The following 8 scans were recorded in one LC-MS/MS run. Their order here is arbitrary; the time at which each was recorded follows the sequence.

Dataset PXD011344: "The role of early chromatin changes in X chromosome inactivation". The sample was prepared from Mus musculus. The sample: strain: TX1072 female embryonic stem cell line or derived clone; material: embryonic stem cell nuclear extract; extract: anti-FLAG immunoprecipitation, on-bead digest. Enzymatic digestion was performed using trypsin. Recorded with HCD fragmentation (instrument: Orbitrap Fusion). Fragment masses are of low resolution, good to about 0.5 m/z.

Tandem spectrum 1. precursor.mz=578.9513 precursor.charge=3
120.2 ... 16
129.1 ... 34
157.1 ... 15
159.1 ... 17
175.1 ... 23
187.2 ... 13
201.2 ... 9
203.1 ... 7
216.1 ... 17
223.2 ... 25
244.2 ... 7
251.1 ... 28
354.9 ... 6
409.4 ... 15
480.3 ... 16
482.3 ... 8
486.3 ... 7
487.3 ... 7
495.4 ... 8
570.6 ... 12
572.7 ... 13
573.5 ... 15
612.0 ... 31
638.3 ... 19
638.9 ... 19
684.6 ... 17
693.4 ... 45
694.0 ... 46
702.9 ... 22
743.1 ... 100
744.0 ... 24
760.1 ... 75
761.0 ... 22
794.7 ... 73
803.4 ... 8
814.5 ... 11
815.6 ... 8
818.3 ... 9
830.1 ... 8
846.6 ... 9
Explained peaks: 175.1 y1; 409.4 y3; 480.3 y4; 354.9 y6²⁺; 612.0 y10²⁺; 693.4 y11²⁺; 743.1 y12²⁺; 794.7 y13²⁺; 251.1 b2; 684.6 y11-H2O²⁺; 223.2 a2; 120.2 F immonium
Match: FCVYTRQEVEAPHR
Probability correct: 99%
Runners-up: none
RT: 15.1 min

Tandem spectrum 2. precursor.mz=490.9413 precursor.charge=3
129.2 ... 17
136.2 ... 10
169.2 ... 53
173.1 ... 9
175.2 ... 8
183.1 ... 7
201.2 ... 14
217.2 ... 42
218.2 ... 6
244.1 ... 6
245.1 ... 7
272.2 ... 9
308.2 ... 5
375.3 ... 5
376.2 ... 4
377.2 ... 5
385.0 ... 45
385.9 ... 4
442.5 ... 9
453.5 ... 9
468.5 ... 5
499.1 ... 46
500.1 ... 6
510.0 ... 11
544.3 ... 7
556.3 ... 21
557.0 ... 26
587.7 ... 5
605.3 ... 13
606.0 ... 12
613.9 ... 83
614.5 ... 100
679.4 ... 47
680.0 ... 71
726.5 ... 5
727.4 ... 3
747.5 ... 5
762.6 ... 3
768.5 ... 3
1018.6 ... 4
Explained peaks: 175.2 y1; 272.2 y2; 768.5 y6; 385.0 y6²⁺; 442.5 y7²⁺; 499.1 y8²⁺; 556.3 y9²⁺; 613.9 y10²⁺; 679.4 y11²⁺; 453.5 y11³⁺; 245.1 b2; 217.2 a2; 605.3 y10-NH3²⁺ or y10-H2O²⁺
Match: LMDDLDKVLRPR
Probability correct: 99%
Runners-up: none
RT: 46.3 min

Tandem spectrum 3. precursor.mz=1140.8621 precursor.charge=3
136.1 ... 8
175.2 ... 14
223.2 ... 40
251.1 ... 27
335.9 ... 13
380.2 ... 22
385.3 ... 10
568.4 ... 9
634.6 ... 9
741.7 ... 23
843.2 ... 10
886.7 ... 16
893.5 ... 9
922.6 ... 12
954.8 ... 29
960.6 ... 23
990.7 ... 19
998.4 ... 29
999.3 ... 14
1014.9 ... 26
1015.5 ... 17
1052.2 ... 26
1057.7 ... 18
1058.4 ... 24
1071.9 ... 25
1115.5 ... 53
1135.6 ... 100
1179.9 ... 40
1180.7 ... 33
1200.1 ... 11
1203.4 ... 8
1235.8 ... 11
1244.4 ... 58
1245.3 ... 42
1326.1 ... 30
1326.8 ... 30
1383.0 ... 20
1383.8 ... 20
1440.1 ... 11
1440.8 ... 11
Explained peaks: 175.2 y1; 335.9 y5²⁺; 385.3 y6²⁺; 634.6 y10²⁺; 741.7 y12²⁺; 954.8 y16²⁺; 998.4 y17²⁺; 1071.9 y18²⁺; 1115.5 y19²⁺; 1179.9 y20²⁺; 1244.4 y21²⁺; 1326.1 y22²⁺; 1383.0 y23²⁺; 1440.1 y24²⁺; 1014.9 y25³⁺; 1057.7 y26³⁺; 251.1 b2; 380.2 b3; 1326.8 b22²⁺; 223.2 a2; 136.1 Y immonium
Match: SYEYNNYEESFSHSSDLTLQQEVPIRER
Probability correct: 99%
Runners-up: none
RT: 58.3 min

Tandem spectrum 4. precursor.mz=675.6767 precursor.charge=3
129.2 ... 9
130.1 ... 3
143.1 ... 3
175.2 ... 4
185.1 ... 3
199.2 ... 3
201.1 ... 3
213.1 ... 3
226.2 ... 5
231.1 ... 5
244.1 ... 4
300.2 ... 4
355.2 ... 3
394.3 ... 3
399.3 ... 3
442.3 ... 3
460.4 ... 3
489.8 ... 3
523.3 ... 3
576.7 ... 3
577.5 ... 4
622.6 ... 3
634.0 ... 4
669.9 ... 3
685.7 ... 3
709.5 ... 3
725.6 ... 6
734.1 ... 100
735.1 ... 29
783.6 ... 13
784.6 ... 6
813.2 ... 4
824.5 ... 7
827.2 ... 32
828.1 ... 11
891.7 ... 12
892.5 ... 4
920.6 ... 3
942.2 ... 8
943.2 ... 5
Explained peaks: 175.2 y1; 634.0 y11²⁺; 734.1 y13²⁺; 783.6 y14²⁺; 827.2 y15²⁺; 891.7 y16²⁺; 942.2 y17²⁺; 143.1 b2; 244.1 b3; 226.2 b3-H2O; 355.2 b4-H2O; 442.3 b5-H2O
Match: AATESVPCNPSPLQGELRR
Probability correct: 99%
Runners-up: none
RT: 37.4 min

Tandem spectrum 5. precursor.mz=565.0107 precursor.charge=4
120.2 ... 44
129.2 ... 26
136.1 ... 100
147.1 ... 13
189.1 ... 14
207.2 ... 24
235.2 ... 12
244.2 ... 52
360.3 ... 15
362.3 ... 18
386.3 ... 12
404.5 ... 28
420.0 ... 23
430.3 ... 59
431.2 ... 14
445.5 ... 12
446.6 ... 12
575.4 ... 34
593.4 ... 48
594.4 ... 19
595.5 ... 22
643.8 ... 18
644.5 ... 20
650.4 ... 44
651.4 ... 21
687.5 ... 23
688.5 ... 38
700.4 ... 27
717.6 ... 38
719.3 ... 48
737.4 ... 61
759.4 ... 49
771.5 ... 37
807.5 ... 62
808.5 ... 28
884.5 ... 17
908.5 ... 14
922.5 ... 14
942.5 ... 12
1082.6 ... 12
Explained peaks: 147.1 y1; 244.2 y2; 595.5 y5; 807.5 y7; 404.5 y7²⁺; 908.5 y8; 1082.6 y10; 643.8 y12²⁺; 687.5 y13²⁺; 430.3 b4; 650.4 b6; 737.4 b7; 884.5 b8; 575.4 b5-H2O; 719.3 b7-H2O; 129.2 a1 or y1-H2O; 593.4 y11²⁺ or b5; 120.2 F immonium; 136.1 Y immonium; 431.2 b4 13C; 651.4 b6 13C; 808.5 y7 13C
Match: RDSAYGSFSTCSSTPDHTLPK
Probability correct: 99%
Runners-up: none
RT: 26.4 min

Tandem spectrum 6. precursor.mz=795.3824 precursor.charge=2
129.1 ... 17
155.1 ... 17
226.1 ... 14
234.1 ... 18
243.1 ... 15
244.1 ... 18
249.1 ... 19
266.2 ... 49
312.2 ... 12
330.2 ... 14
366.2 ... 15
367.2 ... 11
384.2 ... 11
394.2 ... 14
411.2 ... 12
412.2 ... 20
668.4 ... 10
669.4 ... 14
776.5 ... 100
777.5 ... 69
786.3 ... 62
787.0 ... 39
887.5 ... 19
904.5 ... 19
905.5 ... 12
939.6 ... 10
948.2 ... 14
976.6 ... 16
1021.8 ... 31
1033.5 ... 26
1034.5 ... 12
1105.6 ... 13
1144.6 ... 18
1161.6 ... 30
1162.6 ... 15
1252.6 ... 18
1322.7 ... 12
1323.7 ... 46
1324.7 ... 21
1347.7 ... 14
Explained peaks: 234.1 y2; 776.5 y8; 904.5 y9; 1033.5 y10; 1161.6 y11; 1347.7 y13; 243.1 b2; 330.2 b3; 129.1 y1-H2O; 887.5 y9-NH3; 1144.6 y11-NH3; 226.1 b2-NH3; 312.2 b3-H2O; 411.2 b4-H2O; 412.2 b4-NH3; 668.4 b6-H2O; 669.4 b6-NH3; 786.3 p-H2O²⁺; 905.5 y9 13C; 1034.5 y10 13C; 1162.6 y11 13C
Match: QNSVQEQPGTACLSK
Probability correct: 99%
Runners-up: none
RT: 15.9 min

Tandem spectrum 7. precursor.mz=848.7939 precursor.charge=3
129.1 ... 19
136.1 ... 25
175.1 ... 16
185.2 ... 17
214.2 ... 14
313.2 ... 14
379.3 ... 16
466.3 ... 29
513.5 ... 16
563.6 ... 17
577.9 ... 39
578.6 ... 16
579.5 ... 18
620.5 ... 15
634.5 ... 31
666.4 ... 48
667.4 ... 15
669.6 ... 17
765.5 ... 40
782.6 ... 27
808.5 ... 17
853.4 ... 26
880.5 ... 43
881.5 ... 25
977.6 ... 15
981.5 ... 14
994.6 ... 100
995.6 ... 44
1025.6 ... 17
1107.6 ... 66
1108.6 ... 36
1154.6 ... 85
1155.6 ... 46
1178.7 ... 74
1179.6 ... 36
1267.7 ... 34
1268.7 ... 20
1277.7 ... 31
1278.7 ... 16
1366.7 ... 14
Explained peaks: 175.1 y1; 379.3 y3; 466.3 y4; 579.5 y5; 666.4 y6; 765.5 y7; 880.5 y8; 994.6 y9; 1107.6 y10; 1178.7 y11; 1277.7 y12; 214.2 b3; 313.2 b4; 669.6 b7; 782.6 b8; 853.4 b9; 1025.6 b11; 513.5 b11²⁺; 1154.6 b12; 577.9 b12²⁺; 1267.7 b13; 634.5 b13²⁺; 1366.7 b14; 977.6 y9-NH3; 667.4 y6 13C; 881.5 y8 13C; 995.6 y9 13C; 1108.6 y10 13C; 1155.6 b12 13C; 1179.6 y11 13C; 1268.7 b13 13C; 1278.7 y12 13C
Match: AAAVDKLLAGDEIVAINDVSLSGFR
Probability correct: 99%
Runners-up: none
RT: 94.2 min

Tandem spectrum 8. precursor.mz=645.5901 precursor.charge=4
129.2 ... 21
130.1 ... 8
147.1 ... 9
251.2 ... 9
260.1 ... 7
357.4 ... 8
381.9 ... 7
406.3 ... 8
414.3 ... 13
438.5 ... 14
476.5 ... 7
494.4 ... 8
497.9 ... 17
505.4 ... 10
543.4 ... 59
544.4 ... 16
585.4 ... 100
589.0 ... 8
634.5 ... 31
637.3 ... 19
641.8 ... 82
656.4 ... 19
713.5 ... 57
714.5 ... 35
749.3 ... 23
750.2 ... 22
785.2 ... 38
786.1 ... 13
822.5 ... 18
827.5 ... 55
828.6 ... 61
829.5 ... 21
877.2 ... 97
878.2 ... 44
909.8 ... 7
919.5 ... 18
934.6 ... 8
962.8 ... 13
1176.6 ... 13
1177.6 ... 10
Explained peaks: 147.1 y1; 406.3 y4; 505.4 y5; 634.5 y6; 381.9 y7²⁺; 438.5 y8²⁺; 1176.6 y11; 589.0 y11²⁺; 476.5 y13³⁺; 749.3 y14²⁺; 785.2 y15²⁺; 828.6 y16²⁺; 877.2 y17²⁺; 585.4 y17³⁺; 962.8 y19²⁺; 414.3 b4; 543.4 b5; 656.4 b6; 713.5 b7; 357.4 b7²⁺; 827.5 b8; 909.8 b18²⁺; 129.2 a1 or y1-H2O; 544.4 b5 13C; 714.5 b7 13C; 1177.6 y11 13C
Match: RGSLELGNPSAAHLGDELKEVSTAK
Probability correct: 99%
Runners-up: none
RT: 43.5 min